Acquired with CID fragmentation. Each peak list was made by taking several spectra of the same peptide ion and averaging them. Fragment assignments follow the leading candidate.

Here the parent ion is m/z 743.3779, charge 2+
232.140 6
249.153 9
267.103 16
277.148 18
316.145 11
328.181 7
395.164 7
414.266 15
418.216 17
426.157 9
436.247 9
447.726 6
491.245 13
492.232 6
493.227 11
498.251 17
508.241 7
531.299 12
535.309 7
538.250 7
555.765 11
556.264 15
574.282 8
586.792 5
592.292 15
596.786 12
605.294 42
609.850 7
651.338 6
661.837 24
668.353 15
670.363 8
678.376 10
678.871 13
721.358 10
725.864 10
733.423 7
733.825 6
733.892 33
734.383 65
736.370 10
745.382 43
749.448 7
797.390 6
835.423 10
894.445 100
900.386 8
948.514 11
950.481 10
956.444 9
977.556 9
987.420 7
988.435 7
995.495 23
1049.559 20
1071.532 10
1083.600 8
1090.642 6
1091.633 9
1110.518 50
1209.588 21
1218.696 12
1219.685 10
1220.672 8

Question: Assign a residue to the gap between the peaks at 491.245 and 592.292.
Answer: Observed 101.047, residue mass 101.048, matched to threonine (T).

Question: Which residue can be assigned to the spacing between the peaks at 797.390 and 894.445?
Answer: Gap 97.055: proline (P), residue mass 97.053.

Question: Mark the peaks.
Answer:
894.445  y7
1110.518  y9
605.294  y10^2
661.837  y11^2
995.495  y8
1209.588  y10
277.148  b2
418.216  y3
498.251  y8^2
267.103  int EH
668.353  y5
592.292  b5
491.245  b4
596.786  y10-NH3^2
531.299  y4
555.765  y9^2
316.145  int VDT
249.153  a2
574.282  b5-H2O
328.181  int LVD
447.726  y7^2
232.140  y2
651.338  y5-NH3
797.390  y6

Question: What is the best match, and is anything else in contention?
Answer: YLVDTPEHIWGR, 0.99